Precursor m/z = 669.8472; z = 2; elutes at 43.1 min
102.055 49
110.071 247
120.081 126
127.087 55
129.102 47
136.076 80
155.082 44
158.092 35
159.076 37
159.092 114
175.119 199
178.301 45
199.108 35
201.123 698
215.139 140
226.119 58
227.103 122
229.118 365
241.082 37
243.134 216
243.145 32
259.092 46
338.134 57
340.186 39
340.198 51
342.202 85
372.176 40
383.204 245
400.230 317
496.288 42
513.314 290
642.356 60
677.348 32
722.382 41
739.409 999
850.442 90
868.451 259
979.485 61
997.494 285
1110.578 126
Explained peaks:
y1: 175.12
y4: 400.23
y5: 513.31
y6: 642.36
y7: 739.41
y8: 868.45
y9: 997.49
y10: 1110.58
b2: 229.12
b3: 342.20
y1-NH3: 158.09
y4-NH3: 383.20
y5-NH3: 496.29
y7-NH3: 722.38
y8-H2O: 850.44
y9-H2O: 979.49
a2: 201.12
PG-CO internal: 127.09
PG internal: 155.08
EP-CO internal: 199.11
LE-CO internal: 215.14
PGA internal: 226.12
EP internal: 227.10
EE-H2O internal: 241.08
LE internal: 243.13
EE internal: 259.09
PEL internal: 340.19
LEE internal: 372.18
Imm-E: 102.06
Assignment: DILEEPELPGAR
Posterior probability: 99%
Formula: C58H95N15O21 | Monoisotopic mass: 1337.6827 Da | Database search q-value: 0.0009 | Observed mass: 1337.680 Da | Residues whose order the peaks leave open: D1-I2, P9-A11

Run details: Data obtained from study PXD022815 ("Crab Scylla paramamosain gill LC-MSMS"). The sample was obtained from Scylla paramamosain. The digesting enzyme was trypsin. These are HCD spectra acquired on Orbitrap Fusion Lumos.